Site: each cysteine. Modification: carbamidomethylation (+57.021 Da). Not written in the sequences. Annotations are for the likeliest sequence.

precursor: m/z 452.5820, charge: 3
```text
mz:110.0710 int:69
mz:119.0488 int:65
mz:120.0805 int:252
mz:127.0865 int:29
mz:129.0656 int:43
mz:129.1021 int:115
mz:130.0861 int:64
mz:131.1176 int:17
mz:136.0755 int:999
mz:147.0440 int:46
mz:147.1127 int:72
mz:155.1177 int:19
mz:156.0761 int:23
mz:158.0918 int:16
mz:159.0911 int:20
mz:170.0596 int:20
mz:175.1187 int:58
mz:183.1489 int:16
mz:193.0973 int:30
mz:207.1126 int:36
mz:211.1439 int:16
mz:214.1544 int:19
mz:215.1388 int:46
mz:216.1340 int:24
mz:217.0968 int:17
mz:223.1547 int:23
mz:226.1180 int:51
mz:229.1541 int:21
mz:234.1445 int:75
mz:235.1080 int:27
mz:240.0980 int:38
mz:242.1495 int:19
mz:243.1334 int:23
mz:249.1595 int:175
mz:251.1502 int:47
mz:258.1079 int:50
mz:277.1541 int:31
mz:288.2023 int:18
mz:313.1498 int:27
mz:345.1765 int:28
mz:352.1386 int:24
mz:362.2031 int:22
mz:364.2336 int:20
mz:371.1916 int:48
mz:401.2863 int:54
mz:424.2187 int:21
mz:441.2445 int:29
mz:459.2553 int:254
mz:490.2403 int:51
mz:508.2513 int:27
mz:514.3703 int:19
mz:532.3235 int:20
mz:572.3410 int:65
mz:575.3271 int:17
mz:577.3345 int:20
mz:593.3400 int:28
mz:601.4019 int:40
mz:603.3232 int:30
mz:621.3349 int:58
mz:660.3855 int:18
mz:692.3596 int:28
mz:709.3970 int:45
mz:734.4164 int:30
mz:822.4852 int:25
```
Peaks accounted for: immonium H = 110.0710 | y1-H2O+ = 129.1021 | y1-NH3+ = 130.0861 | immonium Y = 136.0755 | y1+ = 147.1127 | LP-CO internal = 183.1489 | LP internal = 211.1439 | QL-CO internal = 214.1544 | LE-CO internal = 215.1388 | y2-H2O+ = 216.1340 | LH-CO internal = 223.1547 | PQ internal = 226.1180 | y2+ = 234.1445 | EQ-H2O internal = 240.0980 | QL internal = 242.1495 | LE internal = 243.1334 | a2+ = 249.1595 | LH internal = 251.1502 | EQ internal = 258.1079 | b2+ = 277.1541 | PQS internal = 313.1498 | y3-NH3+ = 345.1765 | y3+ = 362.2031 | LHL internal = 364.2336 | LEQ internal = 371.1916 | y4-H2O+ = 441.2445 | y4+ = 459.2553 | EQLH internal = 508.2513 | y5+ = 572.3410 | y6+ = 709.3970 | y7+ = 822.4852
Candidates, best first:
#1 YLEQLHLPQSK (confidence 99%)
Precursor mass error: -0.2 ppm
Matched intensity: 68%
Protein match: Xin actin-binding repeat-containing protein 2 (XIRP2, A4UGR9)
Residues: 2517-2527
Neutral mass: 1354.724 Da
Order not shown by the fragments: Y1-L2, E3-Q4

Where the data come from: Sample: Homo sapiens. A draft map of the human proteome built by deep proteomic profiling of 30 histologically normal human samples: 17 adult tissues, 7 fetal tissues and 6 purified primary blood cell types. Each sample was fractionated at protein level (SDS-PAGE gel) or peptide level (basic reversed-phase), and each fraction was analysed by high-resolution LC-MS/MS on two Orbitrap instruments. Sample details: clinical group: histologically normal; time: adult; material: heart; extract: basic reversed-phase peptide fractionation; method: basic reversed-phase fractionation, LTQ Orbitrap Elite; fraction: 21. Peptides were produced with trypsin as the protease. Fragmentation was carried out by HCD.